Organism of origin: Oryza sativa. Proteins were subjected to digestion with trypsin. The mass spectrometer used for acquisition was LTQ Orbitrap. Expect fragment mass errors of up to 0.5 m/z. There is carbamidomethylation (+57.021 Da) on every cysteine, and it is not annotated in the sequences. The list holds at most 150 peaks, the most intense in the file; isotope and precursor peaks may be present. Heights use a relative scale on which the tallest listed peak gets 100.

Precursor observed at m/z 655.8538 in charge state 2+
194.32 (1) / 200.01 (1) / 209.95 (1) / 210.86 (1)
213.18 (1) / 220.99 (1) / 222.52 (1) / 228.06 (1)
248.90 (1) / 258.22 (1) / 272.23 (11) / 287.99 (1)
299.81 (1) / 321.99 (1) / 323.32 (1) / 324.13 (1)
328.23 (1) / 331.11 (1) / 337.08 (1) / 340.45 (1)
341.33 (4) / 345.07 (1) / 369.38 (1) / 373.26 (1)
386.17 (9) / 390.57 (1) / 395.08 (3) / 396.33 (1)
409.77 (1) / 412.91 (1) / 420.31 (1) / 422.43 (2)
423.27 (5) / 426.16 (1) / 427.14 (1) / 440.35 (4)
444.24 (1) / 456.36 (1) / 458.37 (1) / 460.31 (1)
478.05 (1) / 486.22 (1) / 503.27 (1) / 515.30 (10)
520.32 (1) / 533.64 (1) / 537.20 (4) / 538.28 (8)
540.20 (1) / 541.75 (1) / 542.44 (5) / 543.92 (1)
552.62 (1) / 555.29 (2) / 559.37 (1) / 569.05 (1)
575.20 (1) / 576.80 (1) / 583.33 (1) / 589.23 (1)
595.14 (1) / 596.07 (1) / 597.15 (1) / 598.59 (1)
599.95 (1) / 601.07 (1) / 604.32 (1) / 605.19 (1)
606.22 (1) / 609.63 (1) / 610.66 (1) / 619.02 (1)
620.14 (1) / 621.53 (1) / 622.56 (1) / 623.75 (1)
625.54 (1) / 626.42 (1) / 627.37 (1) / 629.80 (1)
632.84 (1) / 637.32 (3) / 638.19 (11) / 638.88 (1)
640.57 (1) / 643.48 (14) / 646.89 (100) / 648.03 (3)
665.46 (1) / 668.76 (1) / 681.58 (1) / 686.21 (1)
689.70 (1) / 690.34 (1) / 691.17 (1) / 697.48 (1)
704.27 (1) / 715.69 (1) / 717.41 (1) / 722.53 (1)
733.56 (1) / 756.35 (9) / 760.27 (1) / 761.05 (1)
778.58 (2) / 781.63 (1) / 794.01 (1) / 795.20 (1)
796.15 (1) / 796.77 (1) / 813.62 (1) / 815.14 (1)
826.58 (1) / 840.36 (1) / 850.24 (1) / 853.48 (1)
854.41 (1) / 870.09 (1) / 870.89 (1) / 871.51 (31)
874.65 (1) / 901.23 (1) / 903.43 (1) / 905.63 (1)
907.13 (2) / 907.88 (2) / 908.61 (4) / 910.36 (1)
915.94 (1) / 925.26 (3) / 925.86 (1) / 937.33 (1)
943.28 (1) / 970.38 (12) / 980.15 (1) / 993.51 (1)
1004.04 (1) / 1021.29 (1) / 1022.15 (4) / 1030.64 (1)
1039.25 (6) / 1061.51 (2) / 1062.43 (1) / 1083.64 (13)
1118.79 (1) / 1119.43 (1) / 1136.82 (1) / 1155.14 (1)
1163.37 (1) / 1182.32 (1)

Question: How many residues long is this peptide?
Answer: 11 residues in total.

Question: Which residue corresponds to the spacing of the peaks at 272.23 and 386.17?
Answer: A gap of 113.94 fits asparagine (N), residue mass 114.04.

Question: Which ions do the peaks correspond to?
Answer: 272.23: y2 | 386.17: y3 | 515.30: y4 | 643.48: y5 | 756.35: y6 | 871.51: y7 | 970.38: y8 | 1083.64: y9 | 542.44: y9(2+) | 341.33: b3 | 440.35: b4 | 555.29: b5 | 423.27: b4-17 | 537.20: b5-18 | 538.28: b5-17 | 908.61: b8-17 | 646.89: parent-18(2+)

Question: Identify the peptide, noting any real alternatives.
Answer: QVLVDLQENPR - 99%

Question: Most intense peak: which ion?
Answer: The identity of the m/z 646.89 peak is parent-18(2+): the whole peptide after loss of water.

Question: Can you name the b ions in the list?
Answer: b3, b4 and b5.

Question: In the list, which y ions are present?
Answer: y2, y3, y4, y5, y6, y7, y8 and y9.